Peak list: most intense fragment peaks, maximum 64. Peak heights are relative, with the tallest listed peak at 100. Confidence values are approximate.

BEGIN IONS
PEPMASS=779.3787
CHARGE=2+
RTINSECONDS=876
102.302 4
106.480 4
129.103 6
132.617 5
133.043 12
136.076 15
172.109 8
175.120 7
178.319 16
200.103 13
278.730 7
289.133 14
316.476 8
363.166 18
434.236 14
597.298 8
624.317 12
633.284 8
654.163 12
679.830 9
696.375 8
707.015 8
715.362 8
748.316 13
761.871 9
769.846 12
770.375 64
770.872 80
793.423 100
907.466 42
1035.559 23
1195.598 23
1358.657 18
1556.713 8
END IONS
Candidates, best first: {"QAYC[+57.0215]KNPVYTTGR": "secure"}
Modified residues: carbamidomethylation on C4; Molecular formula: C67H104N20O21S; Monoisotopic mass: 1556.7406 Da; Mass error: +1.5 ppm; Share of listed intensity explained: 82%; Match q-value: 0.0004; Neutral mass: 1556.743 Da; Residues whose order the peaks leave open: T10-G12
Ions assigned: 133.04 (imm C(cam)); 136.08 (imm Y); 172.11 (a2); 175.12 (y1); 200.10 (b2); 289.13 (internal-C[+57.0215]K); 363.17 (b3); 434.24 (y4); 597.30 (y5); 633.28 (b5-H2O); 679.83 (y11++); 696.38 (y6); 715.36 (y12++); 748.32 (b6-NH3); 770.38 (parent-H2O++); 770.87 (parent-NH3++); 793.42 (y7); 907.47 (y8); 1035.56 (y9); 1195.60 (y10); 1358.66 (y11)

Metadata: The sample was obtained from Homo sapiens. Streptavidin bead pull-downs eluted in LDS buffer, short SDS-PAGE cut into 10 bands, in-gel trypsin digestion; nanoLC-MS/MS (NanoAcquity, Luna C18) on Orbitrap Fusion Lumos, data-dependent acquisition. Experimental condition: strain: HepG2; material: cell lysate; extract: biotinylated RNA probe streptavidin pull-down; fraction: gel band 04. Protease used: trypsin. The spectra were recorded on Orbitrap Fusion Lumos.